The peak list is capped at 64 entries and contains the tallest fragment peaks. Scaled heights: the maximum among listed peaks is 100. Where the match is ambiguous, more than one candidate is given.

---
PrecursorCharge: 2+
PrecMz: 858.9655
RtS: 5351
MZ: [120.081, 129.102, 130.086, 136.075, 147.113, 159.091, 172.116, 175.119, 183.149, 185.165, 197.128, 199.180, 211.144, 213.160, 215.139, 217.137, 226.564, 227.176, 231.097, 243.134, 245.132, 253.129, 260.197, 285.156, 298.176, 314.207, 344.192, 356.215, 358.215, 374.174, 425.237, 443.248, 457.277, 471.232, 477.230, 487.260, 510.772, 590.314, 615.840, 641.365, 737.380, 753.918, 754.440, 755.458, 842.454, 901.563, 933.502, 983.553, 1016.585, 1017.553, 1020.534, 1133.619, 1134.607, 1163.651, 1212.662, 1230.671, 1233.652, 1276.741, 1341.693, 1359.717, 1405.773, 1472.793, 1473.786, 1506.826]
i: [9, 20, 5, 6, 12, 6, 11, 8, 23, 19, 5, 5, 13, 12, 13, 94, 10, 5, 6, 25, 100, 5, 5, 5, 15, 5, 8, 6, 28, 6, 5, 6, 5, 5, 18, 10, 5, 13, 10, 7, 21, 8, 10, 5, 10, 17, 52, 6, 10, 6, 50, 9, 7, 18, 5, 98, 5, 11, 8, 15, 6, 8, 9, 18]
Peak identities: y(1) 147.113; y(5) 477.230; y(6) 590.314; y(7) 737.380; y(9) 933.502; y(10) 1020.534; y(10)(2+) 510.772; y(11) 1133.619; y(12) 1230.671; y(12)(2+) 615.840; y(13) 1359.717; y(14) 1472.793; b(2) 245.132; b(3) 358.215; b(4) 487.260; y(1)-H2O 129.102; y(1)-NH3 130.086; y(12)-H2O 1212.662; y(13)-H2O 1341.693; a(2) 217.137; int PI-CO 183.149; int PV 197.128; int II-CO 199.180; int PI 211.144; int IE-CO 215.139; int II 227.176; int IE 243.134; int PIS 298.176; int IIE 356.215; int PVFI 457.277; int PISPVF 641.365; immonium F 120.081; y(14) iso1 1473.786
Ranked matches: {"MIIEPISPVFIGSGEK": "moderate, 75%", "MIIEPLSPVFIGSGEK": "very weak, 25%"}
Observed mass: 1715.916 Da

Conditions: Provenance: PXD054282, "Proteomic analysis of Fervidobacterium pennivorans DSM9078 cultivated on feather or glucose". Material from Fervidobacterium pennivorans DSM 9078 was analysed. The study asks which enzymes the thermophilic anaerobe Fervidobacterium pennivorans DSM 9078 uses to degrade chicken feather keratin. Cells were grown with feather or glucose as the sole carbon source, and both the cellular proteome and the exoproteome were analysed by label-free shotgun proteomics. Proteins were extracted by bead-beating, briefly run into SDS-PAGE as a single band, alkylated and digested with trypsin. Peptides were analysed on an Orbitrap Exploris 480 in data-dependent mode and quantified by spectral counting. Experimental condition: strain: DSM 9078; genome: CP003260. The protein sample was treated with trypsin for digestion. Recorded on Orbitrap Exploris 480.